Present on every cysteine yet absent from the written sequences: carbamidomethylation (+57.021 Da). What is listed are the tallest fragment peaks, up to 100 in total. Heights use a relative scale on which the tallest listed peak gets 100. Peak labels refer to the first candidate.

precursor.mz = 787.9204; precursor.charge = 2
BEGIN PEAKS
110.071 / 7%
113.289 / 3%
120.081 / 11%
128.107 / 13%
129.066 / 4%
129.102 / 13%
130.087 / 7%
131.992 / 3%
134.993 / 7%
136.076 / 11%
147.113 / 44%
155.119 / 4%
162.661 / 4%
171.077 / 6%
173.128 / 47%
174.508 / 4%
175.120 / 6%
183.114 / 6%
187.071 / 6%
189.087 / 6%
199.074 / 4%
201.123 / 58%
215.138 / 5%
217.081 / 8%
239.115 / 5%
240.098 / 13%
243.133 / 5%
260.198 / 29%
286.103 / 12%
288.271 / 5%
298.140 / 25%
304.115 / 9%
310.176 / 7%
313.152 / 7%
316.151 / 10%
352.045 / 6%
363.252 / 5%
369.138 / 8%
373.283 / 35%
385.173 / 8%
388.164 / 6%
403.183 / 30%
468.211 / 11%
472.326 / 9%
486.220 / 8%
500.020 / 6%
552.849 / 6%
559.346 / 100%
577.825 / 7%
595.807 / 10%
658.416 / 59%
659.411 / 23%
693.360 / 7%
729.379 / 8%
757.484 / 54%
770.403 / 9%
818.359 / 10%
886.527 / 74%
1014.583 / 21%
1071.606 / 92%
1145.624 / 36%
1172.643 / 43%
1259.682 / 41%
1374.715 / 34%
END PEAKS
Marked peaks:
* 559.346 = y5
* 1071.606 = y10
* 886.527 = y8
* 658.416 = y6
* 201.123 = b2
* 757.484 = y7
* 173.128 = a2
* 147.113 = y1
* 1172.643 = y11
* 1259.682 = y12
* 373.283 = y3
* 1374.715 = y13
* 403.183 = b4
* 260.198 = y2
* 298.140 = b3-H2O
* 1014.583 = y9
* 129.102 = y1-H2O
* 286.103 = int TDS-H2O
* 818.359 = b8
* 316.151 = b3
* 304.115 = int TDS
* 729.379 = y14-H2O^2+
* 486.220 = b5-H2O
* 385.173 = b4-H2O
* 217.081 = int TD
* 130.087 = y1-NH3
* 577.825 = y11-H2O^2+
* 183.114 = b2-H2O
* 187.071 = int GE
* 171.077 = int ST-H2O
* 189.087 = int ST
* 243.133 = int EL
* 215.138 = int EL-CO
* 199.074 = int TD-H2O
Possible peptides:
1) VTDSTGQQ(deam)VVGELLK, probability 98%
Modifications: deamidation on Q8
Chemical formula: C67H115N17O26
Intensity explained: 78%
Cleavages seen: 12 of 14
Source protein: WD repeat-containing protein 35 (WDR35, Q9P2L0)
Position in protein: 576-590
Taxon: Homo sapiens

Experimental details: Species sampled: Homo sapiens. The digest was prepared with trypsin. The fragmentation method was HCD.